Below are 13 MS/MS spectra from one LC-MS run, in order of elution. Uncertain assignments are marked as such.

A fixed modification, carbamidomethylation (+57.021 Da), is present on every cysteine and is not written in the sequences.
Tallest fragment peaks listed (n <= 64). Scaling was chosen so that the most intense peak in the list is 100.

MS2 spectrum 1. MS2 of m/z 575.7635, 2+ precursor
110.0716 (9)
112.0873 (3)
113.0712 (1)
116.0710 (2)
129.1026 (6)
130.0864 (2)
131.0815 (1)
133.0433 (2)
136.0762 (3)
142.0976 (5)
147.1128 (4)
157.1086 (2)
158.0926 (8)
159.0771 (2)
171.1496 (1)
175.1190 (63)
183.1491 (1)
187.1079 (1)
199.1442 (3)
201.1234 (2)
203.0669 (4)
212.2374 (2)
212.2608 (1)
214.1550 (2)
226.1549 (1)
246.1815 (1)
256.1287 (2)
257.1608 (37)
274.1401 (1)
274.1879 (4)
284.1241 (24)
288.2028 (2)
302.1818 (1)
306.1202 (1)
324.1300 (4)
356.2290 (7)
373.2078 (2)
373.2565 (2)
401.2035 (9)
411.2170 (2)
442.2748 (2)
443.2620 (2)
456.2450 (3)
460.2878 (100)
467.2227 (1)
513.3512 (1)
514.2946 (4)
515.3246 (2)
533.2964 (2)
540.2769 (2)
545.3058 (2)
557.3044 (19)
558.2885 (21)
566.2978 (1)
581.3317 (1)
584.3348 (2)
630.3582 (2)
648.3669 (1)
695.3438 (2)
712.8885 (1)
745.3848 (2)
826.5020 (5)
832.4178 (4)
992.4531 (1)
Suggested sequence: ASCSDDNILR, probability 0.99
Calculated mass: 1149.5084 Da
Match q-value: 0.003
Cleavage: one end was not made by the enzyme
Interpreted peaks: {"175.12": "y_1", "288.20": "y_2", "515.32": "y_4", "630.36": "y_5", "745.38": "y_6", "832.42": "y_7", "992.45": "y_8", "159.08": "b_2", "157.11": "y_1-H2O", "158.09": "y_1-NH3", "131.08": "a_2", "456.25": "int(DNIL)", "112.09": "Imm-R-NH3", "133.04": "Imm-C(cam)"}

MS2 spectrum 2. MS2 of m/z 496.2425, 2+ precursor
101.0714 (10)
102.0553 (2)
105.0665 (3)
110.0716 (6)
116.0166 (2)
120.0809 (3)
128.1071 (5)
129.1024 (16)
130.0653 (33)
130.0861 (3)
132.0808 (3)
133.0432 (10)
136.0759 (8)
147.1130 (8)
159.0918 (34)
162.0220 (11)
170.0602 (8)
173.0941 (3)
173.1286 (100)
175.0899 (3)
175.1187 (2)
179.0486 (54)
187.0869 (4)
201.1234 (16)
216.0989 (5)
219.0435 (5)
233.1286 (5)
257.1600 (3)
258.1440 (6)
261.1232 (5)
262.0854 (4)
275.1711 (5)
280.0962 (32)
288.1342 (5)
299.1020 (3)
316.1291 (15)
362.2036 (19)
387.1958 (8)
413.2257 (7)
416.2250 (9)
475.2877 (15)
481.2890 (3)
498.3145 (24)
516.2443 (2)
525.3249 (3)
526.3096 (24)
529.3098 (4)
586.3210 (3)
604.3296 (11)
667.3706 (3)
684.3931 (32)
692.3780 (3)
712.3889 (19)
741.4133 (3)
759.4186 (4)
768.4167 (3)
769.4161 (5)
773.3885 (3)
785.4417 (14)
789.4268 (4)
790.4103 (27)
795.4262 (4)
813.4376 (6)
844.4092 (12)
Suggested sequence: RGAAGIWTC, probability 0.98
Calculated mass: 990.4705 Da
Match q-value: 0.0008
Protein: Large ribosomal subunit protein eL43A (RPL43A, P0CX25)
Cleavage: one end was not made by the enzyme
Interpreted peaks: {"179.05": "y_1", "280.10": "y_2", "413.23": "b_5", "526.31": "b_6", "712.39": "b_7", "813.44": "b_8", "262.09": "y_2-H2O", "795.43": "b_8-H2O", "498.31": "a_6", "684.39": "a_7", "785.44": "a_8", "133.04": "Imm-C(cam)", "159.09": "Imm-W"}

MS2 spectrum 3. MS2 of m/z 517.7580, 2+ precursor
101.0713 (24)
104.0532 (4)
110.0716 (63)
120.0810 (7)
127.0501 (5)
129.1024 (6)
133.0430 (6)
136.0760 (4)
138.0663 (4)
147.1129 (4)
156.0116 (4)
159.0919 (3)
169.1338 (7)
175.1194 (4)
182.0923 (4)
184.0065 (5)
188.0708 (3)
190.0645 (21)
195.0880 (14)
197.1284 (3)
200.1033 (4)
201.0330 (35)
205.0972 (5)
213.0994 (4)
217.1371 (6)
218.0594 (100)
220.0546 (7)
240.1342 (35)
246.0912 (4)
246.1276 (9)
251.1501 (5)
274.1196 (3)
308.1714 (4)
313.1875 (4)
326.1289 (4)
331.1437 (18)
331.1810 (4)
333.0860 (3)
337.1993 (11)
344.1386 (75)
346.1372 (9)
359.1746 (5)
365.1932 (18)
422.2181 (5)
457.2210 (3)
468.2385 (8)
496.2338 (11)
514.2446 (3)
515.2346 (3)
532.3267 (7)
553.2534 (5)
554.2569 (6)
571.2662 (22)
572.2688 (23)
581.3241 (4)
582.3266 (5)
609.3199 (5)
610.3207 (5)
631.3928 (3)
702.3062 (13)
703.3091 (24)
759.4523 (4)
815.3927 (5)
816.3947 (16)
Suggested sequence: CDGAVPIFR, probability 0.65; else another sequence or form, probability 0.35
Interpreted peaks: {"175.12": "y_1", "532.33": "y_4", "631.39": "y_5", "759.45": "y_7", "333.09": "b_3", "133.04": "a_1", "120.08": "Imm-F"}

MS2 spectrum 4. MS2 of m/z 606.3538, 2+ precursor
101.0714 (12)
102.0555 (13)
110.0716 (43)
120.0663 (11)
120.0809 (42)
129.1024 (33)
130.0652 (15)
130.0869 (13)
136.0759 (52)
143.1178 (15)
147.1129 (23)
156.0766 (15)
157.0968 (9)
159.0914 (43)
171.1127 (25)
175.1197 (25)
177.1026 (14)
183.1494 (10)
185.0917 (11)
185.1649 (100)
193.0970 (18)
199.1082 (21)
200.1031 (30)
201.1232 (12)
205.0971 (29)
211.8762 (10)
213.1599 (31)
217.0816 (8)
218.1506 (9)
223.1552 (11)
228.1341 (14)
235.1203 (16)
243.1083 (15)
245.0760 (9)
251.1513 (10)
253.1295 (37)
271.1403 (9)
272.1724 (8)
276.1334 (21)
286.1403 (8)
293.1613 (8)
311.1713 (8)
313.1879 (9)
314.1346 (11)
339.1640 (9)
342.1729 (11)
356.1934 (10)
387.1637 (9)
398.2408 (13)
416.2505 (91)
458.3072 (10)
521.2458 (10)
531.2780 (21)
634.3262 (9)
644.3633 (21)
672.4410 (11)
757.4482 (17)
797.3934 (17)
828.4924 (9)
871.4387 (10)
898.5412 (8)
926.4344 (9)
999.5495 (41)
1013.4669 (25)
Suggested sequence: IVGNALIDPTAK, probability 0.99
Calculated mass: 1210.6921 Da
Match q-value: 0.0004
Protein: Mannose-1-phosphate guanyltransferase (PSA1, P41940)
Cleavage: one end was not made by the enzyme
Interpreted peaks: {"147.11": "y_1", "218.15": "y_2", "416.25": "y_4", "531.28": "y_5", "644.36": "y_6", "757.45": "y_7", "828.49": "y_8", "999.55": "y_10", "213.16": "b_2", "129.10": "y_1-H2O", "130.09": "y_1-NH3", "201.12": "y_2-NH3", "398.24": "y_4-H2O", "185.16": "a_2", "243.11": "int(GNA)", "271.14": "int(VGN)", "314.13": "int(DPT)", "356.19": "int(GNAL)"}

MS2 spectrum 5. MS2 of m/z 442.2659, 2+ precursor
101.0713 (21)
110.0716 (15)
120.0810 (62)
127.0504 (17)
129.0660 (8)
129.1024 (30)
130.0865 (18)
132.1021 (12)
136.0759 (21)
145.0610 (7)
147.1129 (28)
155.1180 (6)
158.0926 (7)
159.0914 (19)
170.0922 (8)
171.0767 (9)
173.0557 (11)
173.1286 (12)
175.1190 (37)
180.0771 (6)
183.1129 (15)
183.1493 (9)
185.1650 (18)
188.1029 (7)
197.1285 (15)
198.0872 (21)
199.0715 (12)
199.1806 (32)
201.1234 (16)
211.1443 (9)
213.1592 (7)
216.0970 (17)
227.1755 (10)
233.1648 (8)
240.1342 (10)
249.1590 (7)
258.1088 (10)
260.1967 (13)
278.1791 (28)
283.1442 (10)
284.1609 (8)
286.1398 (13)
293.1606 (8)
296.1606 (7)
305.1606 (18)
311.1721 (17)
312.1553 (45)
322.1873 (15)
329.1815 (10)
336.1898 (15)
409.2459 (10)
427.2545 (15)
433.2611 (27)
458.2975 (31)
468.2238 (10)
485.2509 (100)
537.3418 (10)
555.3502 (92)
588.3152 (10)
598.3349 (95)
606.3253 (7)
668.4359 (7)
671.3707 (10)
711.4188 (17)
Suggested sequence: QSLPPTLK, probability 0.99
Calculated mass: 882.5175 Da
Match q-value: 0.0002
Protein: Large ribosomal subunit protein eL38 (RPL38, P49167)
Cleavage: one end was not made by the enzyme
Interpreted peaks: {"147.11": "y_1", "260.20": "y_2", "458.30": "y_4", "555.35": "y_5", "278.18": "y_5++", "668.44": "y_6", "216.10": "b_2", "329.18": "b_3", "129.10": "y_1-H2O", "130.09": "y_1-NH3", "537.34": "y_5-H2O", "198.09": "b_2-H2O", "199.07": "b_2-NH3", "311.17": "b_3-H2O", "312.16": "b_3-NH3", "606.33": "b_6-H2O", "101.07": "a_1", "188.10": "a_2", "433.26": "p-H2O++", "296.16": "int(PPT)", "409.25": "int(LPPT)"}

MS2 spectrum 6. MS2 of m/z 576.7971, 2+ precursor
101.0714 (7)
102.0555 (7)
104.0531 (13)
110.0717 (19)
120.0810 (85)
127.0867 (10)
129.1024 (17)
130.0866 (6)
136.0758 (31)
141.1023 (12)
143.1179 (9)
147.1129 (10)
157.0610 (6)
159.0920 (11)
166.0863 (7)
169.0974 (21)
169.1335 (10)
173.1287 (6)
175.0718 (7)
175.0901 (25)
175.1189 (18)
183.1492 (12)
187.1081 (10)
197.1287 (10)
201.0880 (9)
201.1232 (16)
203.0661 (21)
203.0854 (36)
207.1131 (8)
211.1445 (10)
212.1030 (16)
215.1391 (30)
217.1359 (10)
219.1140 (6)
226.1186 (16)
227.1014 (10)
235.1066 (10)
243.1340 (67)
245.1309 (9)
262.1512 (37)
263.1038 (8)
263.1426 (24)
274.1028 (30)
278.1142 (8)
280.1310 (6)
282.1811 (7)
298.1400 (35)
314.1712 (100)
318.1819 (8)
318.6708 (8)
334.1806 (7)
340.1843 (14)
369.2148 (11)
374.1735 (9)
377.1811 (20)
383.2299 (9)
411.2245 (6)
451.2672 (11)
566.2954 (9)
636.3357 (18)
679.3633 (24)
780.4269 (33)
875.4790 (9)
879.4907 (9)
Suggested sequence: SDAVTLDIYR, probability 0.80; else another sequence or form, probability 0.20
Interpreted peaks: {"175.12": "y_1", "451.27": "y_3", "566.30": "y_4", "780.43": "y_6", "879.49": "y_7", "203.07": "b_2", "274.10": "b_3", "175.07": "a_2", "136.08": "Imm-Y"}

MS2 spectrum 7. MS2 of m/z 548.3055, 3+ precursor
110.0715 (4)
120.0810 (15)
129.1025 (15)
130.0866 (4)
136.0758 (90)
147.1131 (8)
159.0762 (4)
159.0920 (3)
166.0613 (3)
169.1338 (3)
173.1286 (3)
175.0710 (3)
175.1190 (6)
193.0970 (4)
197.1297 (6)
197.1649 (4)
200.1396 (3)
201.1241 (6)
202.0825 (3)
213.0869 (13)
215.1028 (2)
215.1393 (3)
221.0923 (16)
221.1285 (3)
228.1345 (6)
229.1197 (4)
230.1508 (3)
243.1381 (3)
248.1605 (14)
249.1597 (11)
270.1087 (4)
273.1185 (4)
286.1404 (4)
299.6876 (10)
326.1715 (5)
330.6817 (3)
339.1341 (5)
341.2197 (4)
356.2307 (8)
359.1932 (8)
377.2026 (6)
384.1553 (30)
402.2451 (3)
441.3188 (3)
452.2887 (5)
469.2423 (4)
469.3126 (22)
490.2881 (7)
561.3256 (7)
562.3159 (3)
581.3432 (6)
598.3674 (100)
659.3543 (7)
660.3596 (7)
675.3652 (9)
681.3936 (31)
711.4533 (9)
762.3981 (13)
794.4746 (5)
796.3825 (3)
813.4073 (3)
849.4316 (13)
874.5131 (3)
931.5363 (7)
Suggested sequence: KNILPDLSSNALETK, probability 0.99
Calculated mass: 1641.8938 Da
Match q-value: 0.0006
Protein: Nuclear segregation protein BFR1 (BFR1, P38934)
Interpreted peaks: {"147.11": "y_1", "248.16": "y_2", "377.20": "y_3", "490.29": "y_4", "561.33": "y_5", "675.37": "y_6", "762.40": "y_7", "849.43": "y_8", "356.23": "b_3", "469.31": "b_4", "681.39": "b_6", "794.47": "b_7", "129.10": "y_1-H2O", "130.09": "y_1-NH3", "230.15": "y_2-H2O", "359.19": "y_3-H2O", "452.29": "b_4-NH3", "441.32": "a_4", "273.12": "int(SNA)", "326.17": "int(LPD)", "341.22": "int(NIL)"}

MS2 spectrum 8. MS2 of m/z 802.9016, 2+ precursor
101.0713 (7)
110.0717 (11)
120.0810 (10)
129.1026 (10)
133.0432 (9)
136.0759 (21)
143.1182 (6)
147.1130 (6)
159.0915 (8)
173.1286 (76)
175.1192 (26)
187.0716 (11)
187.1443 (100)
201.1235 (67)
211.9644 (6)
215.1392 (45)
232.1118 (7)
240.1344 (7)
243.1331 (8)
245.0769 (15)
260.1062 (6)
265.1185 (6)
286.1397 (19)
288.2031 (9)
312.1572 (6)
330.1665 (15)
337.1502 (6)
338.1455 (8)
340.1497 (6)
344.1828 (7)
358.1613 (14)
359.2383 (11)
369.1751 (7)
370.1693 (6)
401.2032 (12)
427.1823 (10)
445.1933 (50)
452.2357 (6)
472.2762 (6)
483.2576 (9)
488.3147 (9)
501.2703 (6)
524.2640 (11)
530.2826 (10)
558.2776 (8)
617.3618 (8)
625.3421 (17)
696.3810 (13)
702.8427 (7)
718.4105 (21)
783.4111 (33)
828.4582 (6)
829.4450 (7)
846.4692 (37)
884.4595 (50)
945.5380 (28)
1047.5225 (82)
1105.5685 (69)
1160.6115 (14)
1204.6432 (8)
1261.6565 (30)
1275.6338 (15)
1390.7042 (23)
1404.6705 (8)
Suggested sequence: SLEDIYTSAHEAIR, probability 0.99
Calculated mass: 1603.7842 Da
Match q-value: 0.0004
Protein: Large ribosomal subunit protein uL18 (RPL5, P26321)
Cleavage: one end was not made by the enzyme
Interpreted peaks: {"175.12": "y_1", "288.20": "y_2", "359.24": "y_3", "625.34": "y_5", "696.38": "y_6", "783.41": "y_7", "884.46": "y_8", "1047.52": "y_9", "524.26": "y_9++", "1160.61": "y_10", "1275.63": "y_11", "1404.67": "y_12", "702.84": "y_12++", "201.12": "b_2", "330.17": "b_3", "445.19": "b_4", "558.28": "b_5", "312.16": "b_3-H2O", "427.18": "b_4-H2O", "173.13": "a_2", "530.28": "a_5", "215.14": "int(LE-CO)", "243.13": "int(LE)", "245.08": "int(ED)", "265.12": "int(YT)", "338.15": "int(AHE)", "340.15": "int(LED-H2O)", "358.16": "int(LED)", "110.07": "Imm-H", "136.08": "Imm-Y"}

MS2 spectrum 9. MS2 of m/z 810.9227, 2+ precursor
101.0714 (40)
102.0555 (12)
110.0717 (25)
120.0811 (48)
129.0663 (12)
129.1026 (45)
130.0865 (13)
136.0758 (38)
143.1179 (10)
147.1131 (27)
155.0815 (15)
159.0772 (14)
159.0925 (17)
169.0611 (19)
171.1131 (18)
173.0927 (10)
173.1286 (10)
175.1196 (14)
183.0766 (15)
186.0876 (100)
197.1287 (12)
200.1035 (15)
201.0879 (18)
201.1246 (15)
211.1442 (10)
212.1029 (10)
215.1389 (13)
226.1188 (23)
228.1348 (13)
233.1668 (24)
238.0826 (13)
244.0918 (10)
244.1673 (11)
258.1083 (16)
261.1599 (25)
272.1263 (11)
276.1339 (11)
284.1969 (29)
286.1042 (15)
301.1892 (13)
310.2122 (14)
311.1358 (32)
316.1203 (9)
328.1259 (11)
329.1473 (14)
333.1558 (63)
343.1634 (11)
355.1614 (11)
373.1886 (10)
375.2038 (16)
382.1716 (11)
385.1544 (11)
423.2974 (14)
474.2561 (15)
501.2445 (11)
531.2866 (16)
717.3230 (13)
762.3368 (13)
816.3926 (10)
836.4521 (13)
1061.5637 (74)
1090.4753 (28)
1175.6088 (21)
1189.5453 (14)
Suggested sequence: GQFLNPQFQTDVVK, probability 0.90
Calculated mass: 1619.8308 Da
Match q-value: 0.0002
Protein: Translation initiation factor RLI1 (RLI1, Q03195)
Interpreted peaks: {"147.11": "y_1", "836.45": "y_7", "1061.56": "y_9", "531.29": "y_9++", "1175.61": "y_10", "186.09": "b_2", "333.16": "b_3", "129.10": "y_1-H2O", "130.09": "y_1-NH3", "169.06": "b_2-NH3", "373.19": "int(PQF)", "375.20": "int(FLN)", "501.24": "int(PQFQ)", "717.32": "int(PQFQTD)", "101.07": "Imm-Q", "120.08": "Imm-F"}

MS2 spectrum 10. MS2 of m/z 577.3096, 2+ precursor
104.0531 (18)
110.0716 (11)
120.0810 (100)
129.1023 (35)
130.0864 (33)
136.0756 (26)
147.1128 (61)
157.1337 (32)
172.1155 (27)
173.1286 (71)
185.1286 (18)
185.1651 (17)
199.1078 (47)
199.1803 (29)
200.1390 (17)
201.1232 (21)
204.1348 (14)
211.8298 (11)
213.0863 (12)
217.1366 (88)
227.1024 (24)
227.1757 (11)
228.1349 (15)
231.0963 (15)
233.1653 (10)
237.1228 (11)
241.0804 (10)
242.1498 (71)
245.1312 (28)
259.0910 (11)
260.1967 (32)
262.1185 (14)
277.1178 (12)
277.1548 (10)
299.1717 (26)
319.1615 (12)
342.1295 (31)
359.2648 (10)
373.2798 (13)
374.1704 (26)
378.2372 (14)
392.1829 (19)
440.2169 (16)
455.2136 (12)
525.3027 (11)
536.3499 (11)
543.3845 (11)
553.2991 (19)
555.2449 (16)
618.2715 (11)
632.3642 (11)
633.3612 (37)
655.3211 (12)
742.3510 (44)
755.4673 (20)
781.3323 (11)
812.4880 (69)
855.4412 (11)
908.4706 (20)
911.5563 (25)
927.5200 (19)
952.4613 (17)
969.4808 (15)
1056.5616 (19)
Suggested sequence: PEDLYYLIK, probability 0.99
Calculated mass: 1152.6067 Da
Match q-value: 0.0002
Protein: Small ribosomal subunit protein uS15 (RPS13, P05756)
Cleavage: one end was not made by the enzyme
Interpreted peaks: {"147.11": "y_1", "260.20": "y_2", "373.28": "y_3", "536.35": "y_4", "812.49": "y_6", "927.52": "y_7", "1056.56": "y_8", "227.10": "b_2", "342.13": "b_3", "455.21": "b_4", "618.27": "b_5", "781.33": "b_6", "129.10": "y_1-H2O", "130.09": "y_1-NH3", "199.11": "a_2", "392.18": "int(DLY)", "440.22": "int(LYY)", "553.30": "int(LYYL)", "555.24": "int(DLYY)", "136.08": "Imm-Y"}

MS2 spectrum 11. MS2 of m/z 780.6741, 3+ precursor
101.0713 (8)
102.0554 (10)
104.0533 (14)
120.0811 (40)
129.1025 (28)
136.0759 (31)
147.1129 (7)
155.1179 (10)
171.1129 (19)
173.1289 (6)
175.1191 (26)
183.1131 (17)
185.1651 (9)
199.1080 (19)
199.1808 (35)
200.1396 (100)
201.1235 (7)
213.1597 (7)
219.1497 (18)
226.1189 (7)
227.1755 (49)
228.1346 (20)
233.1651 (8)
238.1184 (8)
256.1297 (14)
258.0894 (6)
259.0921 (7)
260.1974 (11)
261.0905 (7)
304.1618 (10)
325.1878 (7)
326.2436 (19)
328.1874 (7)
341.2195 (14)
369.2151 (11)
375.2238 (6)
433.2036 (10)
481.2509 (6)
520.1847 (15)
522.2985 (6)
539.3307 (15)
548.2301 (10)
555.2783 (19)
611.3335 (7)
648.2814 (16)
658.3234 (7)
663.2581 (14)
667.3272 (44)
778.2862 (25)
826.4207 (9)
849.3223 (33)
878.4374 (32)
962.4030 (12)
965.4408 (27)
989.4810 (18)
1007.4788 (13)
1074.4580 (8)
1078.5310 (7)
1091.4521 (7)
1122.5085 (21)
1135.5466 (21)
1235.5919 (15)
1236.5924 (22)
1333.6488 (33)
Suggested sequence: IFGGHVSQYMEELADDDEER, probability 0.98
Calculated mass: 2339.0012 Da
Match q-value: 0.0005
Protein: Large ribosomal subunit protein uL18 (RPL5, P26321)
Cleavage: one end was not made by the enzyme
Interpreted peaks: {"175.12": "y_1", "304.16": "y_2", "433.20": "y_3", "548.23": "y_4", "663.26": "y_5", "778.29": "y_6", "849.32": "y_7", "962.40": "y_8", "1091.45": "y_9", "611.33": "b_6", "826.42": "b_8", "989.48": "b_9", "233.17": "a_2", "101.07": "Imm-Q", "102.06": "Imm-E", "104.05": "Imm-M", "120.08": "Imm-F", "136.08": "Imm-Y"}

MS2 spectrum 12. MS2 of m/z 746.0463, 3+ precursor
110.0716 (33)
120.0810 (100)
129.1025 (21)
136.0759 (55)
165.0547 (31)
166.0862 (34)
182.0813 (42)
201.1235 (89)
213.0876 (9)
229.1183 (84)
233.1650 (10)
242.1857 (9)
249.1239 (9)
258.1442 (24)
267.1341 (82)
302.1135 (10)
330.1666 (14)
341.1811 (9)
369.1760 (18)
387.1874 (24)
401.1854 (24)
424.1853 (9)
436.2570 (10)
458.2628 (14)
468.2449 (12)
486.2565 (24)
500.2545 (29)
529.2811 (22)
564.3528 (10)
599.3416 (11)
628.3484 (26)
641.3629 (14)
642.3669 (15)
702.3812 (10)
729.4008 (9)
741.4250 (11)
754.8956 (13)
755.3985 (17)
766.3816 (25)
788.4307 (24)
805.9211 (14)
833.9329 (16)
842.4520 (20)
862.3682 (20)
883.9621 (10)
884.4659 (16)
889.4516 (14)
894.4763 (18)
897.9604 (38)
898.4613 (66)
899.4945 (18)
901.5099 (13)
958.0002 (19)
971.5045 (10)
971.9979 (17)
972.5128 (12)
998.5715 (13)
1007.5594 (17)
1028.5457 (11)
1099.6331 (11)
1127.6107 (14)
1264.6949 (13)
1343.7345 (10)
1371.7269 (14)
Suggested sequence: LREEIFIANEGVHTGQFIY, probability 0.90
Calculated mass: 2235.1324 Da
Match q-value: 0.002
Protein: Large ribosomal subunit protein uL2B (RPL2B, P0CX46)
Cleavage: one end was not made by the enzyme
Interpreted peaks: {"182.08": "y_1", "641.36": "b_5", "788.43": "b_6", "901.51": "b_7", "1371.73": "b_12", "754.90": "b_13++", "833.93": "b_15++", "897.96": "b_16++", "971.50": "b_17++", "889.45": "b_16-NH3++", "1343.73": "a_12", "110.07": "Imm-H", "120.08": "Imm-F", "136.08": "Imm-Y", "755.40": "b_13++ M+1", "898.46": "b_16++ M+1", "972.00": "b_17++ M+1"}

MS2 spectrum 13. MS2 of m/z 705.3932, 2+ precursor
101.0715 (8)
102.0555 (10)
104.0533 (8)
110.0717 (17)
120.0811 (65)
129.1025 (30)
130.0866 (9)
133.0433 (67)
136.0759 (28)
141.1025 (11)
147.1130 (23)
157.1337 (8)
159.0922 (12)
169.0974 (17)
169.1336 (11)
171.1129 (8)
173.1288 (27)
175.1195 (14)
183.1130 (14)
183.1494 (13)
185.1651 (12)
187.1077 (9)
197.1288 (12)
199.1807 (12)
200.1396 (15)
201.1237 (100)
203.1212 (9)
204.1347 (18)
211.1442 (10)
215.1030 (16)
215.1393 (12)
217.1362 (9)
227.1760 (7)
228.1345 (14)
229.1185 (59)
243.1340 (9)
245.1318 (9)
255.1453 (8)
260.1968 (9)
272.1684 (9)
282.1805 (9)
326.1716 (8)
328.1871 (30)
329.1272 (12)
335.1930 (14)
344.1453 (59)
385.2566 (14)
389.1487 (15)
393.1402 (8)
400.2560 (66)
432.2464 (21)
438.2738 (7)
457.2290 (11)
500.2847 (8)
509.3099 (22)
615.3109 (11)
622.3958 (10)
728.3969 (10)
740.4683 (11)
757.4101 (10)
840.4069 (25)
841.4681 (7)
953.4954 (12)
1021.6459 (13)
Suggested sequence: DLCPALGVAIPVGK, probability 0.80; else another sequence or form, probability 0.20
Interpreted peaks: {"147.11": "y_1", "204.13": "y_2", "400.26": "y_4", "740.47": "y_8", "1021.65": "y_11", "229.12": "b_2", "389.15": "b_3", "129.10": "y_1-H2O", "130.09": "y_1-NH3", "187.11": "y_2-NH3", "201.12": "a_2", "228.13": "int(GVA)", "282.18": "int(PAL)", "329.13": "int(CPA)", "438.27": "int(PALGV)", "509.31": "int(PALGVA)", "133.04": "Imm-C(cam)"}

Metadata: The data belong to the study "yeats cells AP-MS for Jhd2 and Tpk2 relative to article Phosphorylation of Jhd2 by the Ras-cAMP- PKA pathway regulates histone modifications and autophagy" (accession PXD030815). Organism(s): Saccharomyces cerevisiae. Conditions of this sample: material: affinity-purified protein complexes from cell lysate; medium: YPD rich medium; time: grown to OD600 1.0; extract: anti-FLAG or IgG bead affinity purification, on-bead trypsin digest. Digestion enzyme: trypsin. Note that the data were acquired on Q Exactive HF with HCD fragmentation.